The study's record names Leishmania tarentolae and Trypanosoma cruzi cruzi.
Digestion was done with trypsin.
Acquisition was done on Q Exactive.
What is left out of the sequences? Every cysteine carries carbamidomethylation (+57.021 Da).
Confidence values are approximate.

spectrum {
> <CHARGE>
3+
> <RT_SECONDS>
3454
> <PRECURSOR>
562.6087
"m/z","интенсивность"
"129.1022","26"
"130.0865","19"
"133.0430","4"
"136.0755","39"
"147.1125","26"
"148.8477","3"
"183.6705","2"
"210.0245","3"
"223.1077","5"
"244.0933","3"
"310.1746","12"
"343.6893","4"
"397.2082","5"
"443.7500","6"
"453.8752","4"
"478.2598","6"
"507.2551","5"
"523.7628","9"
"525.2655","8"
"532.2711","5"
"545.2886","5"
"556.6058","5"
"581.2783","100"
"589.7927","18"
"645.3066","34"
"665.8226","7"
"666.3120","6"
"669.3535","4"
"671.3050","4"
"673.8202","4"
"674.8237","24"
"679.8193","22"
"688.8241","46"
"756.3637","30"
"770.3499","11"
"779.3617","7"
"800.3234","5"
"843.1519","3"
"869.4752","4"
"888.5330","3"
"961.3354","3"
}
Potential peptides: {"IRRMESLCDQSYK": 0.99}
PTMs: only the fixed ones
Monoisotopic mass: 1684.8025 Da
Error: +1.0 ppm
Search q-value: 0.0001
Peak labels: 129.10 is y1-H2O, 130.09 is y1-NH3, 133.04 is C(cam) immonium, 136.08 is Y immonium, 147.11 is y1, 244.09 is int. DQ, 310.17 is y2, 343.69 is b5++, 397.21 is y3, 443.75 is b7++, 507.26 is y4-H2O, 523.76 is b8++, 525.27 is y4, 556.61 is precursor-H2O+++, 581.28 is b9++, 645.31 is b10++, 669.35 is b5-NH3, 679.82 is b11-H2O++, 688.82 is b11++, 770.35 is b12++, 800.32 is y6, 869.48 is b7-NH3